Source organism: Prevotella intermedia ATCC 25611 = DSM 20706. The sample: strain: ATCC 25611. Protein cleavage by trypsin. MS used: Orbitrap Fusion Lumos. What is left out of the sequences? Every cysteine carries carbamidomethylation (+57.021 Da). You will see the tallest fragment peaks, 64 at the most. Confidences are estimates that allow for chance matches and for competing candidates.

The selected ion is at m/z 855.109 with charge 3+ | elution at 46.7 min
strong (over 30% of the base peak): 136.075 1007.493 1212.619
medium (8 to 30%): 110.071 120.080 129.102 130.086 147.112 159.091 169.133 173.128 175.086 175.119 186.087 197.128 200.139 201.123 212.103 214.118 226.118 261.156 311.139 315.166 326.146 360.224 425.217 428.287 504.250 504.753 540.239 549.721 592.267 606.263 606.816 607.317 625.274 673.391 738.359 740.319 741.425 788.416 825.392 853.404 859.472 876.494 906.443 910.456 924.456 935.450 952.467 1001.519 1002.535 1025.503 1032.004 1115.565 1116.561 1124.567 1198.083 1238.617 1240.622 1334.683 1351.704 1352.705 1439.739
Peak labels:
1212.619 → y11
1007.493 → b9-H2O
1025.503 → b9
129.102 → y1-H2O
1238.617 → b11
607.317 → y11++ M+1
159.091 → immonium W
261.156 → y2
788.416 → y7
147.112 → y1
606.816 → y11++
924.456 → b8
425.217 → int(HSIS)
825.392 → b7
906.443 → b8-H2O
738.359 → b6
1352.705 → b12 M+1
1001.519 → y9
504.753 → b9-H2O++ M+1
315.166 → int(TVN)
504.250 → b9-H2O++
1116.561 → y10 M+1
1115.565 → y10
212.103 → int(PN)
540.239 → int(PNNVD)
326.146 → int(PNN)
1351.704 → b12
673.391 → y6
201.123 → int(SI)
360.224 → y3
1439.739 → y13
173.128 → int(SI-CO)
110.071 → immonium H
1124.567 → b10
1334.683 → b12-NH3
214.118 → int(VN)
625.274 → b5
130.086 → y1-NH3
ID: WVDHSISVTVNLPNNVDEALVNK (99%)
Modified residues: none; Elemental formula: C113H179N31O37; Cleavages seen: 15 of 22; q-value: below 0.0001; Stretches of unproven order: W1-S5, N15-V16, E18-L20